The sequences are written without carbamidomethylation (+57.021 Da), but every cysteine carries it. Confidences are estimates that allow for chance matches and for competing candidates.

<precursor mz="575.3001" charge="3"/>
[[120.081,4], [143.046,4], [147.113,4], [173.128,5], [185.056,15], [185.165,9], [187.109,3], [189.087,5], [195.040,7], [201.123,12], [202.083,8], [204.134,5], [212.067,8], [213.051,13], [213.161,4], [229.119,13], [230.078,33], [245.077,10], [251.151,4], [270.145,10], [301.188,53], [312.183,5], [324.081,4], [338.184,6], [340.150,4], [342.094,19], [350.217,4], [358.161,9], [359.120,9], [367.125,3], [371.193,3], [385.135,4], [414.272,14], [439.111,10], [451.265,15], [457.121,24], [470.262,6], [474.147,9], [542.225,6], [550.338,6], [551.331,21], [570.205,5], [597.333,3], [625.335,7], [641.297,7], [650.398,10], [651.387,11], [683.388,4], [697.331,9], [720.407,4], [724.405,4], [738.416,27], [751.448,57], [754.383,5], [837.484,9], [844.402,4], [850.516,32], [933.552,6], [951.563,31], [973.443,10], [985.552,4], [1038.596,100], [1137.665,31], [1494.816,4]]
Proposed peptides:
* DNEDLVSTVTVHLPGK (confident, 99%)
Molecular formula: C74H122N20O27; Mass error: -0.2 ppm; Bond coverage: 14 of 15; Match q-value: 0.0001; Source protein: Uncharacterized protein LOC113505025 (LOC113505025, A0A7E5WRU3); Location: 134-149
Assigned peaks:
147.113 → y1
204.134 → y2
301.188 → y3
414.272 → y4
551.331 → y5
650.398 → y6
751.448 → y7
850.516 → y8
951.563 → y9
1038.596 → y10
1137.665 → y11
683.388 → y13++
1494.816 → y14
230.078 → b2
359.120 → b3
474.147 → b4
973.443 → b9
187.109 → y2-NH3
933.552 → y9-H2O
212.067 → b2-H2O
213.051 → b2-NH3
342.094 → b3-NH3
457.121 → b4-NH3
570.205 → b5-NH3
202.083 → a2
173.128 → internal TV-CO
185.165 → internal LV-CO
189.087 → internal ST
201.123 → internal TV
213.161 → internal LV
229.119 → internal DL
245.077 → internal ED
251.151 → internal HL
338.184 → internal TVH
340.150 → internal EDL-H2O
350.217 → internal VHL
358.161 → internal EDL
451.265 → internal TVHL

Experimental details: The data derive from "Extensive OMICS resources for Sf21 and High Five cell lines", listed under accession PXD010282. The study covers Spodoptera frugiperda and Trichoplusia ni. The digestion used trypsin. The peak lists were processed by MaxQuant, which moves fragments of known charge to their 1+ m/z.